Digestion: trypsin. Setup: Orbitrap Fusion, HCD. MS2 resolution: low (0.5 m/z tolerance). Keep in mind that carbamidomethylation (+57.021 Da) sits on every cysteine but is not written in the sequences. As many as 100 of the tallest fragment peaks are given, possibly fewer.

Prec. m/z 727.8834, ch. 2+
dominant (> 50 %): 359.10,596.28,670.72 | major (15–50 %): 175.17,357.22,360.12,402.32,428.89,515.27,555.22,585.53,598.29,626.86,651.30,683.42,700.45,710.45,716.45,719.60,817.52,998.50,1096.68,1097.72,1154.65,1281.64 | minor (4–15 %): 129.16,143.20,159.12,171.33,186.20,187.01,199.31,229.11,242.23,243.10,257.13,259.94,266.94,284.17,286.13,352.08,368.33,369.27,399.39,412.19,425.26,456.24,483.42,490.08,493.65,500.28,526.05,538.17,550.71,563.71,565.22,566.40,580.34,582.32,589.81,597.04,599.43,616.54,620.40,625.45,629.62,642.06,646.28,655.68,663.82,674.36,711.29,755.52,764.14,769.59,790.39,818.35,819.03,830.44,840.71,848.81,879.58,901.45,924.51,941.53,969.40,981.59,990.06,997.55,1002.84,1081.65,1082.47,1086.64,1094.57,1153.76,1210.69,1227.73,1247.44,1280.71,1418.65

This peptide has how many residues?
Peptide length = 13 residues.

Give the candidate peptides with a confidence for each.
DAVALERPEDLAR (99%)

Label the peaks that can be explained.
159.12 = a2; 175.17 = y1; 187.01 = b2; 229.11 = y2-NH3; 286.13 = b3; 357.22 = b4; 359.10 = y3; 360.12 = y3 isotope; 428.89 = y7++; 456.24 = y4-H2O; 582.32 = b6-NH3; 670.72 = y12++; 683.42 = y6-NH3; 700.45 = y6; 755.52 = b7; 981.59 = b9; 1081.65 = y9-NH3; 1096.68 = b10; 1280.71 = b12

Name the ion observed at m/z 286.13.
mz=286.13; ion=b3; description=the first 3 residues (DAV), charge 1+

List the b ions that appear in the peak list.
b2, b3, b4, b7, b9, b10 and b12.